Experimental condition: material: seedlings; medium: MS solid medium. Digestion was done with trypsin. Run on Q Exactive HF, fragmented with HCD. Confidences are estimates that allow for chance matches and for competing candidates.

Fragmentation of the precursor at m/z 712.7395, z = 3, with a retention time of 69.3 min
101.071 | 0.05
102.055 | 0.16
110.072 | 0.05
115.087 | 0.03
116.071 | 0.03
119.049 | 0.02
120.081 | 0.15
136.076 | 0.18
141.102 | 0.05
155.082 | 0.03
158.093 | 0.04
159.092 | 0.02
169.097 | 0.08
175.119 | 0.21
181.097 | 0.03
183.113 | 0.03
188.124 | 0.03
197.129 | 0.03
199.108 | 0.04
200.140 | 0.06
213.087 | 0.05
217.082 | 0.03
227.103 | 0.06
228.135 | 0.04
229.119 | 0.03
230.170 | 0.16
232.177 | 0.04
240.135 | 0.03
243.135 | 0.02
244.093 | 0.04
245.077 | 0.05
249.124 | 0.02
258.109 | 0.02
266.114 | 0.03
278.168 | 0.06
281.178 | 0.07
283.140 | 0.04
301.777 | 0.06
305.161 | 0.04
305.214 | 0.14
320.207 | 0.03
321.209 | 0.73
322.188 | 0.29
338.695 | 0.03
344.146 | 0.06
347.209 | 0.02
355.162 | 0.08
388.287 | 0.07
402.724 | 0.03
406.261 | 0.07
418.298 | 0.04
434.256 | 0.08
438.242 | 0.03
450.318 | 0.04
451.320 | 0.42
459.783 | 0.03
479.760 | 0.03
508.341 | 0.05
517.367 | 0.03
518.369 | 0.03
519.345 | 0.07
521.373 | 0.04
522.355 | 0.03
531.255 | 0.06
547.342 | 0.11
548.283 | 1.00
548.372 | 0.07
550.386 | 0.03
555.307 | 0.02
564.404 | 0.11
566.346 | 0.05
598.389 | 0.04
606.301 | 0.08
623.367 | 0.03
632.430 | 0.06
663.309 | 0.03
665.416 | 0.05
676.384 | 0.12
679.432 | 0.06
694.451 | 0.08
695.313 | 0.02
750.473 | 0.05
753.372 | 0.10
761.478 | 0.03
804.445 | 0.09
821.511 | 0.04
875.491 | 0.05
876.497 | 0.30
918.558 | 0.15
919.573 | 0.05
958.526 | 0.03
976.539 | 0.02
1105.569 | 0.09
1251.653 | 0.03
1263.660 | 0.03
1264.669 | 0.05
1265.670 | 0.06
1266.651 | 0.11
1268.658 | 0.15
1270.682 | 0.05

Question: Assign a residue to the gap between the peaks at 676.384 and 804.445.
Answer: Delta = 128.061; match: glutamine (Q) (residue mass 128.059).

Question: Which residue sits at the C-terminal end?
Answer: Residue: lysine (K).

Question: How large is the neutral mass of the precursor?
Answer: 2135.197 Da, from (m/z − 1.00728) × 3.

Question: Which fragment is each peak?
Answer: {"451.320": "y1 +K[+304.2071]", "564.404": "y2 +L", "679.432": "y3 +D", "750.473": "y4 +A", "821.511": "y5 +A", "918.558": "y6 +P", "459.783": "y6 2+", "434.256": "b1 +[+304.2071]-E", "547.342": "b2 +I", "676.384": "b3 +E", "804.445": "b4 +Q", "1105.569": "b7 +ATE", "958.526": "b6-H2O", "406.261": "a1", "519.345": "a2", "101.071": "imm. Q", "102.055": "imm. E", "305.214": "intact tag"}

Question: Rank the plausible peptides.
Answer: [+304.2071]-EIEQATEIPAADLK[+304.2071]
Estimated confidence: very strong, 99%
Not ruled out: none
Likely co-fragmented peptide: [+304.2071]-TLLEDPEFR [z=2] - y1 175.119, y2 322.188, y4 548.283, b3 632.430, y5 663.309, b4 761.478, b5 876.497